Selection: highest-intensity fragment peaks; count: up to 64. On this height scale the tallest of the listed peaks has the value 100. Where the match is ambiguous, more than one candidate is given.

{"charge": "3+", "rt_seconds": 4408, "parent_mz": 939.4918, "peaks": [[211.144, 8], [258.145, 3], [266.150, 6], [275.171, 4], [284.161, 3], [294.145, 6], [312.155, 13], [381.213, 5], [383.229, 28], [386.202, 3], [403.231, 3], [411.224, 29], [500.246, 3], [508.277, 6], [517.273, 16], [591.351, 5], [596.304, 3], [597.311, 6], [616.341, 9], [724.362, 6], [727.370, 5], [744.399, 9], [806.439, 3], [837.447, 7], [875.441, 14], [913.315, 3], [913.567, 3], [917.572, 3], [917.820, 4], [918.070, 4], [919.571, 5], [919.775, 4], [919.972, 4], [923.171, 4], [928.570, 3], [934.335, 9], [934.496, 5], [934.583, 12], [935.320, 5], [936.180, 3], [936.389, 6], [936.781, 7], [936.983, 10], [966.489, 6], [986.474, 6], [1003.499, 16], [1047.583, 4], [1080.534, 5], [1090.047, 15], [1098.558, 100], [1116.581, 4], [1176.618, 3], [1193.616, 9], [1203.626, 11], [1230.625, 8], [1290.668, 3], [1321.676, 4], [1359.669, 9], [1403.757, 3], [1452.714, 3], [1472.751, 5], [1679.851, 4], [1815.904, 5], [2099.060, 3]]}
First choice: [-17.0265]-QSLVPLPPSVSQQIENIQMQVNQQK (prob. 0.99)
Precursor mass error: -0.1 ppm; Bond coverage: 17 of 24; From protein: Slr1600 protein (slr1600, P72985); Position in protein: 60-84
Ions assigned: 275.171 is y2 | 403.231 is y3 | 517.273 is y4 | 616.341 is y5 | 744.399 is y6 | 875.441 is y7 | 1003.499 is y8 | 1116.581 is y9 | 1230.625 is y10 | 1359.669 is y11 | 1472.751 is y12 | 1815.904 is y15 | 2099.060 is y18 | 1098.558 is y19++ | 1203.626 is y21++ | 312.155 is b3 | 411.224 is b4 | 508.277 is b5 | 258.145 is y2-NH3 | 386.202 is y3-NH3 | 500.246 is y4-NH3 | 727.370 is y6-NH3 | 986.474 is y8-NH3 | 1090.047 is y19-NH3++ | 294.145 is b3-H2O | 284.161 is a3 | 383.229 is a4 | 211.144 is int PL | 381.213 is int PPSV | 591.351 is int PLPPSV | 596.304 is int PPSVSQ

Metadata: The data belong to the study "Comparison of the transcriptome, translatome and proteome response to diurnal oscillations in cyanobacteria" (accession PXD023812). In terms of species, the sample is from Synechocystis sp. PCC 6803 substr. GT-I. Protein cleavage by trypsin. Instrument: Q Exactive HF; fragmentation: HCD.